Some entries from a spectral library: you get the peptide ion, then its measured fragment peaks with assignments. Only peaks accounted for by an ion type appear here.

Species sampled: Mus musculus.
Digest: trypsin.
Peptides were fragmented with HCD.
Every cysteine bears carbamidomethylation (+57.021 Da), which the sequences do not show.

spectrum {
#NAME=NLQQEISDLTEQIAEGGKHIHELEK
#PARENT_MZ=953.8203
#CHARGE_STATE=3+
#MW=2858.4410
1. 101.071 = 348 "immonium Q"
2. 200.139 = 1000 "a2"
3. 228.134 = 322 "b2"
4. 356.191 = 434 "b3"
5. 484.251 = 126 "b4"
6. 518.278 = 138 "y4"
7. 613.294 = 144 "b5"
8. 655.341 = 193 "y5"
9. 905.477 = 126 "y7"
10. 966.510 = 189 "y17^2+"
11. 1024.024 = 163 "y18^2+"
12. 1067.541 = 502 "y19^2+"
13. 1124.083 = 218 "y20^2+"
14. 1147.623 = 166 "y10"
15. 1244.126 = 215 "y22-NH3^2+"
16. 1308.150 = 149 "y23-NH3^2+"
17. 1347.698 = 213 "y12"
}
Confidence in the match: 99%

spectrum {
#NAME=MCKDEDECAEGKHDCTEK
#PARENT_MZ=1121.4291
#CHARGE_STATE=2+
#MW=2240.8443
1. 104.053 = 205 "immonium M"
2. 129.102 = 539 "y1-H2O"
3. 258.145 = 99 "y2-H2O"
4. 264.083 = 182 "a2"
5. 276.156 = 109 "y2"
6. 289.133 = 310 "internal-CK"
7. 292.078 = 800 "b2"
8. 377.203 = 230 "y3"
9. 420.173 = 150 "b3"
10. 488.199 = 153 "internal-KDED"
11. 517.190 = 114 "b4-H2O"
12. 535.201 = 651 "b4"
13. 537.234 = 996 "y4"
14. 652.261 = 631 "y5"
15. 664.243 = 359 "b5"
16. 771.307 = 117 "y6-H2O"
17. 779.269 = 654 "b6"
18. 789.319 = 1000 "y6"
19. 854.331 = 117 "y14^2+"
20. 908.311 = 212 "b7"
21. 911.842 = 126 "y15^2+"
22. 917.416 = 143 "y7"
23. 956.424 = 92 "y8-H2O"
24. 966.888 = 82 "y16-H2O^2+"
25. 967.387 = 150 "y16-NH3^2+"
26. 974.436 = 802 "y8"
27. 974.850 = 106 "b16-H2O^2+"
28. 975.895 = 502 "y16^2+"
29. 983.854 = 137 "b16^2+"
30. 1039.368 = 117 "b17-H2O^2+"
31. 1047.402 = 129 "y17-NH3^2+"
32. 1048.377 = 510 "b17^2+"
33. 1055.909 = 254 "y17^2+"
34. 1068.344 = 117 "b8"
35. 1112.424 = 782 "p-H2O^2+"
36. 1139.374 = 142 "b9"
37. 1174.515 = 307 "y10"
38. 1268.424 = 322 "b10"
39. 1334.546 = 316 "y11"
40. 1445.581 = 138 "y12-H2O"
41. 1453.542 = 218 "b12"
42. 1463.589 = 411 "y12"
43. 1572.591 = 157 "b13-H2O"
44. 1578.614 = 198 "y13"
45. 1705.628 = 225 "b14"
46. 1707.656 = 230 "y14"
47. 1822.686 = 186 "y15"
}
Confidence in the match: 99%

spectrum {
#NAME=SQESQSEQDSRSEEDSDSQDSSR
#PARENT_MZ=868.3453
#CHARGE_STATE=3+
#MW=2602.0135
1. 101.072 = 39 "immonium Q"
2. 175.119 = 41 "y1"
3. 198.087 = 38 "b2-H2O"
4. 199.072 = 157 "b2-NH3"
5. 216.098 = 1000 "b2"
6. 258.109 = 57 "internal-QE"
7. 327.130 = 66 "b3-H2O"
8. 328.115 = 109 "b3-NH3"
9. 345.140 = 324 "b3"
10. 349.182 = 268 "y3"
11. 679.298 = 342 "y6"
12. 792.822 = 529 "y14^2+"
13. 850.334 = 123 "y15^2+"
14. 881.358 = 255 "y8"
15. 905.852 = 161 "y16-NH3^2+"
16. 914.365 = 178 "y16^2+"
17. 978.880 = 82 "y17^2+"
18. 996.388 = 73 "y9"
19. 1013.895 = 144 "y18-NH3^2+"
20. 1022.403 = 466 "y18^2+"
21. 1077.918 = 136 "y19-NH3^2+"
22. 1121.436 = 61 "y20-NH3^2+"
23. 1129.947 = 348 "y20^2+"
24. 1185.465 = 81 "y21-H2O^2+"
25. 1185.970 = 150 "y21-H2O^2+ isotope"
26. 1194.469 = 606 "y21^2+"
27. 1249.989 = 45 "y22-NH3^2+"
}
Confidence in the match: 99%

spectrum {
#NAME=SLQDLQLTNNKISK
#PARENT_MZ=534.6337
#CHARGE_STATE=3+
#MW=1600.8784
1. 101.071 = 154 "immonium Q"
2. 129.102 = 142 "y1-H2O"
3. 130.086 = 38 "y1-NH3"
4. 147.113 = 55 "y1"
5. 173.128 = 1000 "a2"
6. 201.123 = 224 "b2"
7. 216.098 = 27 "internal-TN"
8. 216.134 = 32 "y2-H2O"
9. 229.118 = 46 "internal-DL"
10. 234.144 = 151 "y2"
11. 242.149 = 84 "internal-LQ"
12. 244.092 = 112 "internal-QD"
13. 312.152 = 28 "b3-NH3"
14. 347.228 = 40 "y3"
15. 357.175 = 109 "internal-LQD"
16. 402.732 = 21 "y7^2+"
17. 459.274 = 30 "y8^2+"
18. 470.268 = 21 "internal-NNKI"
19. 475.323 = 21 "y4"
20. 514.298 = 34 "y9-H2O^2+"
21. 514.792 = 67 "y9-NH3^2+"
22. 579.845 = 32 "y10^2+"
23. 589.366 = 27 "y5"
24. 637.361 = 33 "y11^2+"
25. 692.382 = 66 "y12-H2O^2+"
26. 692.877 = 89 "y12-NH3^2+"
27. 701.386 = 35 "y12^2+"
28. 703.408 = 69 "y6"
29. 787.430 = 20 "y7-NH3"
30. 804.456 = 148 "y7"
31. 917.540 = 113 "y8"
32. 1028.573 = 30 "y9-NH3"
33. 1045.598 = 30 "y9"
}
Confidence in the match: 99%

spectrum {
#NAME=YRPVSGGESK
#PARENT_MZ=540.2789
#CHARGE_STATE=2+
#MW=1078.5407
1. 102.055 = 167 "immonium E"
2. 129.102 = 831 "y1-H2O"
3. 130.086 = 269 "y1-NH3"
4. 136.076 = 136 "immonium Y"
5. 147.113 = 443 "y1"
6. 169.134 = 46 "internal-PV-CO"
7. 197.128 = 36 "internal-PV"
8. 216.134 = 237 "y2-H2O"
9. 217.118 = 31 "y2-NH3"
10. 234.145 = 801 "y2"
11. 303.145 = 635 "b2-NH3"
12. 320.171 = 343 "b2"
13. 345.176 = 28 "y3-H2O"
14. 458.745 = 26 "y9^2+"
15. 477.231 = 51 "y5"
16. 488.296 = 29 "a4"
17. 516.293 = 53 "b4"
18. 527.246 = 52 "internal-PVSGGE"
19. 531.271 = 215 "p-H2O^2+"
20. 564.263 = 109 "y6"
21. 603.324 = 45 "b5"
22. 660.347 = 46 "b6"
23. 717.365 = 205 "b7"
24. 760.382 = 374 "y8"
25. 818.413 = 445 "a8"
26. 846.411 = 1000 "b8"
27. 905.450 = 216 "a9"
28. 915.431 = 55 "b9-H2O"
29. 933.445 = 193 "b9"
}
Confidence in the match: 99%